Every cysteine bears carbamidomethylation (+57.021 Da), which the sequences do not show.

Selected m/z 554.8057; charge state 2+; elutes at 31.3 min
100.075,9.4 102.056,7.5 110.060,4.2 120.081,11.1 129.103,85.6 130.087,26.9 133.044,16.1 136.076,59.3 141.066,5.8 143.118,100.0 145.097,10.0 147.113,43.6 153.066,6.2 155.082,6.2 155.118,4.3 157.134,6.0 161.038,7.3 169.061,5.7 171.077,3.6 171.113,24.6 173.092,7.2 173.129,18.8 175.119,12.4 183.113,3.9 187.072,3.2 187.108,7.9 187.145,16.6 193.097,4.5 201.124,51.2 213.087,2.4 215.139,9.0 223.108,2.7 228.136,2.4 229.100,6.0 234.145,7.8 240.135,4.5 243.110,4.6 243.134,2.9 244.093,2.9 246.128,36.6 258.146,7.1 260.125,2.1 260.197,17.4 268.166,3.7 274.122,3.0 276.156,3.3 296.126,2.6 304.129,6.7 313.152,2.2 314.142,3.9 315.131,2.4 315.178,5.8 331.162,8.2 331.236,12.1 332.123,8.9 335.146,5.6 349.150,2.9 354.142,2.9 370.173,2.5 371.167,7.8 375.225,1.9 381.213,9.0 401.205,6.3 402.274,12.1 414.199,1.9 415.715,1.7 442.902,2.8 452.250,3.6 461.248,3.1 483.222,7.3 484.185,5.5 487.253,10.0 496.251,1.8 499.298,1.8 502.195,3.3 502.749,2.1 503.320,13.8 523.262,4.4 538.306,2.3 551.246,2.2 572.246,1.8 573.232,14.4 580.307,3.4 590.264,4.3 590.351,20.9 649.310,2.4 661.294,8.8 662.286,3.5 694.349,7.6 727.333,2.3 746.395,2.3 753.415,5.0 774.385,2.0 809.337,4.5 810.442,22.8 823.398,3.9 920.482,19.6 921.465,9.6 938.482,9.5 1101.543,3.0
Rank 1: AVQGYSTAALK
Match confidence: confident, 99%
Modified residues: none | Precursor mass error: +4.0 ppm | Intensity explained: 48% | From protein: Tetratricopeptide repeat protein (HMPREF9195_00650, A0AA87NNT1) | Protein positions: 451-461 | Measured neutral mass: 1107.597 Da
Fragment matches: 129.103 -> y1-H2O, 130.087 -> y1-NH3, 136.076 -> immonium Y, 143.118 -> a2, 147.113 -> y1, 171.113 -> b2, 260.125 -> internal STA, 260.197 -> y2, 331.162 -> internal STAA, 331.236 -> y3, 349.150 -> internal QGY, 402.274 -> y4, 503.320 -> y5, 590.351 -> y6, 753.415 -> y7, 810.442 -> y8, 920.482 -> y9-H2O, 921.465 -> y9-NH3
Apparently also in the isolation window: SIVCNSICR, charge 2, m/z 554.77; its peaks: 175.119 -> y1, 201.124 -> b2, 649.310 -> y5, 661.294 -> b6, 774.385 -> b7, 809.337 -> y6

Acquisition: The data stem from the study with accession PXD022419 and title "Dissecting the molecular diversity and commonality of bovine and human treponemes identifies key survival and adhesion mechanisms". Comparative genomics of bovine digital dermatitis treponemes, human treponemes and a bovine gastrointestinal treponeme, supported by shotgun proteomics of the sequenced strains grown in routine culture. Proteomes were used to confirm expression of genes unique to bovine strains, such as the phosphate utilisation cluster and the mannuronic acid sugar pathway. Sample details: organism: Treponema sp. T19; material: cell pellet. The digesting enzyme was trypsin. Acquired on Q Exactive.